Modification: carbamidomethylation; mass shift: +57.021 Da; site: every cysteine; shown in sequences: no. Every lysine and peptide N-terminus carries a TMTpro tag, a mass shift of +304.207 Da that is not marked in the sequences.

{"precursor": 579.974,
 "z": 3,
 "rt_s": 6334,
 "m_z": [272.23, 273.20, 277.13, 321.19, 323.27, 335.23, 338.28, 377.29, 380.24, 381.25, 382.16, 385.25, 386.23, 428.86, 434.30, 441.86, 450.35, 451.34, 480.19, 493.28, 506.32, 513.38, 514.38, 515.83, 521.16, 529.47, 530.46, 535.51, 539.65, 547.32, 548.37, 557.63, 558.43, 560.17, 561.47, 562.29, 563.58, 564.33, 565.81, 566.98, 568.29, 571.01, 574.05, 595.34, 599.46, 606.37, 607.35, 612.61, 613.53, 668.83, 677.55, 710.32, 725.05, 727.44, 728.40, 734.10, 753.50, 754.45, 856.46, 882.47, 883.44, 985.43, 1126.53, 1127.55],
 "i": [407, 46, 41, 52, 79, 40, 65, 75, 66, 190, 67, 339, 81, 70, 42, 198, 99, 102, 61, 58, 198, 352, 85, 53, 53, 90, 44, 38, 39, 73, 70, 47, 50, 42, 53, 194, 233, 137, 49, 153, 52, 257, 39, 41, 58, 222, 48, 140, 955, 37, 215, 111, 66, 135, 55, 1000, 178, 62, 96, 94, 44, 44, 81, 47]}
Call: ETAFEEDVQLPR
Confidence in the match: almost certain
Formula: C70[13C]7H121N17[15N]2O26; Cleavages seen: 9 of 11; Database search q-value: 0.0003; Source protein: G-protein coupled receptor family C group 5 member B (GPRC5B, Q9NZH0); Residues: 317-328
Peak labels: 272.23 y2, 385.25 y3, 386.23 y3 iso1, 428.86 y7 2+, 434.30 b1, 441.86 b5 2+, 493.28 y8 2+, 506.32 b6 2+, 513.38 y4, 514.38 y4 iso1, 566.98 y9 2+, 595.34 y5-NH3, 606.37 b3, 607.35 b3 iso1, 613.53 b8 2+, 677.55 b9 2+, 727.44 y6, 728.40 y6 iso1, 734.10 b10 2+, 753.50 b4, 754.45 b4 iso1, 856.46 y7, 882.47 b5, 883.44 b5 iso1, 985.43 y8, 1126.53 b7, 1127.55 b7 iso1

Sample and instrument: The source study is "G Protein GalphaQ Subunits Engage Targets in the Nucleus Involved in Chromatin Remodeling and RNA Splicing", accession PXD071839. Species of origin: Homo sapiens. Protein cleavage by trypsin. Precursors were fragmented using CID; instrument: Orbitrap Fusion. Low-resolution MS/MS; allow 0.5 m/z on fragment masses.